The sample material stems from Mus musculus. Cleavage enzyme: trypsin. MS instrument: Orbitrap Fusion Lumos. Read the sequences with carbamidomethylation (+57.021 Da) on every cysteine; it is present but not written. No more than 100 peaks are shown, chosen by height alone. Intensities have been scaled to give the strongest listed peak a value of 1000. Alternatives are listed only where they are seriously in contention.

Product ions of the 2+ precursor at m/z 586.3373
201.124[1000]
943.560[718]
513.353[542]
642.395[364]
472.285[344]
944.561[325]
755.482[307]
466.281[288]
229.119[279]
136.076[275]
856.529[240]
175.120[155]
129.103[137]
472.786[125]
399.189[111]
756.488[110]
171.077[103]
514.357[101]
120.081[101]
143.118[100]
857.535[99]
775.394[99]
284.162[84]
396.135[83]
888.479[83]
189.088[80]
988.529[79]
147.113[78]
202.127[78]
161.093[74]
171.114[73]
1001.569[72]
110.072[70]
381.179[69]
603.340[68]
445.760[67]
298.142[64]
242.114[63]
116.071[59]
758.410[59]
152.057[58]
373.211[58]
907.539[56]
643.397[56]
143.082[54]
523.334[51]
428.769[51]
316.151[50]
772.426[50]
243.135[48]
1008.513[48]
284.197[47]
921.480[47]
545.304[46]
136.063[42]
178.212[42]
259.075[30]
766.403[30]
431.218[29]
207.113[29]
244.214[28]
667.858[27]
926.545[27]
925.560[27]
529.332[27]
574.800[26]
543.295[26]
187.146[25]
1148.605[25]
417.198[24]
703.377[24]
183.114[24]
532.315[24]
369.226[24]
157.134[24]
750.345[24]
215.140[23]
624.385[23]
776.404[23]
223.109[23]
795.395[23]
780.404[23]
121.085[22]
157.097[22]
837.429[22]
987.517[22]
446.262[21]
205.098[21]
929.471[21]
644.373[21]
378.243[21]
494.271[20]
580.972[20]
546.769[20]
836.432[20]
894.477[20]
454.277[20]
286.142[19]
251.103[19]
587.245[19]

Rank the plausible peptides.
DISTLEPLKR
Match confidence: 99%

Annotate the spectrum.
175.120: y1 | 513.353: y4 | 642.395: y5 | 755.482: y6 | 378.243: y6^2 | 856.529: y7 | 428.769: y7^2 | 943.560: y8 | 472.285: y8^2 | 229.119: b2 | 316.151: b3 | 417.198: b4 | 624.385: y5-18 | 298.142: b3-18 | 399.189: b4-18 | 201.124: a2 | 161.093: internal ST-28 | 171.077: internal ST-18 | 187.146: internal TL-28 | 189.088: internal ST | 215.140: internal TL | 243.135: internal LE | 431.218: internal STLE | 202.127: a2 iso1 | 472.786: y8^2 iso1 | 514.357: y4 iso1 | 643.397: y5 iso1 | 756.488: y6 iso1 | 857.535: y7 iso1 | 944.561: y8 iso1

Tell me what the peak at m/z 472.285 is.
That's y8^2 at m/z 472.285, in other words the last 8 residues (STLEPLKR), charge 2+.

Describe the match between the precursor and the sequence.
Compared with the calculated m/z (586.3377), the error amounts to -0.7 ppm.

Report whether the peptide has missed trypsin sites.
No cut occurred after K9, so the count is 1.